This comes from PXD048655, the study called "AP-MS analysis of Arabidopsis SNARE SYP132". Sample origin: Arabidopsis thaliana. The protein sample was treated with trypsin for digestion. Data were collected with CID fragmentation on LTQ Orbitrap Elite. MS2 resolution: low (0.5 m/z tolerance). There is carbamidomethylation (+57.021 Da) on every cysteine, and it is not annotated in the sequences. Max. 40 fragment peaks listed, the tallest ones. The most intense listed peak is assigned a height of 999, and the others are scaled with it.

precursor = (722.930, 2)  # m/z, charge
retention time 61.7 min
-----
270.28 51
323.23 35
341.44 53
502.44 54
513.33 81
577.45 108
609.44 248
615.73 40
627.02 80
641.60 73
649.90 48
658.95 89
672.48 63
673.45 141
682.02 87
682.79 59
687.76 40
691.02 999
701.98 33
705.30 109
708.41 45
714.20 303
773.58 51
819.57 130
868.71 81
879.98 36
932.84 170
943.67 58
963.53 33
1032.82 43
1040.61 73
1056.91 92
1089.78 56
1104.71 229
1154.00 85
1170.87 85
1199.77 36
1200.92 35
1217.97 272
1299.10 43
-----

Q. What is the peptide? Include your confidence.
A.
* VKLGDIM[Oxidation]GLLNKK | 0.99

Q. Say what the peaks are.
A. precursor-18(2+) = 714.20; y11 = 1217.97; b6-17 or y11(2+) = 609.44; y10 = 1104.71; y8 = 932.84; y12(2+) = 673.45; y7 = 819.57; b10 = 1056.91; b11 = 1170.87; b5 = 513.33; y6 = 672.48; b9 = 943.67; y4 = 502.44; b3 = 341.44; b7 = 773.58; b12 = 1299.10; y5 = 615.73; y11-18 = 1199.77; b3-18 = 323.23

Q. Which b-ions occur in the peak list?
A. b3, b5, b7, b9, b10, b11 and b12.

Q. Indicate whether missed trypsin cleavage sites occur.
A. 2, after K2 and K12.

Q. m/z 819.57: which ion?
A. Peak at m/z 819.57, assigned y7: the last 7 residues (MGLLNKK), charge 1+.

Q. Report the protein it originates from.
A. Large ribosomal subunit protein bL19cy (At5g47190, Q8RXX5), residues 113 to 125 (shared; other genes: 2).